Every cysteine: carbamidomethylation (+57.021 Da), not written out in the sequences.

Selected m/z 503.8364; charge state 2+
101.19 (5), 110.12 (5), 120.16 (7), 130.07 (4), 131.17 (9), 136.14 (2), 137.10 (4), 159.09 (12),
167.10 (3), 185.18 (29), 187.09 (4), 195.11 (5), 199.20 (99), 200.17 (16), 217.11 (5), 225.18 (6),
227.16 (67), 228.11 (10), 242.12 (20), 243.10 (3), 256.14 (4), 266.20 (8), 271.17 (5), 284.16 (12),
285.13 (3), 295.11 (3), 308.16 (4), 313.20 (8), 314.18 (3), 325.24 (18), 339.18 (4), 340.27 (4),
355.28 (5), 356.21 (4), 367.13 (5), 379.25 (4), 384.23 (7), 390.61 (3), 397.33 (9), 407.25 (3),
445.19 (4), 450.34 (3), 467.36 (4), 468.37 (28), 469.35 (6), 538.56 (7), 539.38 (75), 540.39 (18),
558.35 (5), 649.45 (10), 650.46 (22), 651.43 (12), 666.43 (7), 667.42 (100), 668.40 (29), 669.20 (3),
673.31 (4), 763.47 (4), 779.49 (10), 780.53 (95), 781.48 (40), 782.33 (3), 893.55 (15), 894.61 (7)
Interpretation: LLIQAAIVR[+10.0083]
Assignment confidence: 99%
Molecular formula: C40[13C]6H85N9[15N]4O11; Bond coverage: 7 of 8; Protein match: Cullin-1 (CUL1, Q13616); Location: 709-717; Organism: Homo sapiens; Precursor neutral mass: 1005.658 Da; Order not fixed by the main ion series: none
Peak annotations: y1-H2O+ (167.10), y1+ (185.18), a2+ (199.20), b2+ (227.16), y2-H2O+ (266.20), y2+ (284.16), b3+ (340.27), y3-H2O+ (379.25), y3+ (397.33), y4+ or b4+ (468.37), y5+ (539.38), y5+ isotope (540.39), y6-H2O+ (649.45), y6-NH3+ (650.46), y6-NH3+ isotope (651.43), y6+ (667.42), y6+ isotope (668.40), y7-NH3+ (763.47), y7+ (780.53), y7+ isotope (781.48), y8+ (893.55), y8+ isotope (894.61)

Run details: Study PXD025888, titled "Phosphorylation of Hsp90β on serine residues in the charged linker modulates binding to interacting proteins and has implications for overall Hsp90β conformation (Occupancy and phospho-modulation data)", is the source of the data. The biological source of the sample is Homo sapiens. Source instrument: Orbitrap Fusion. Fragment m/z values are accurate only to about 0.5.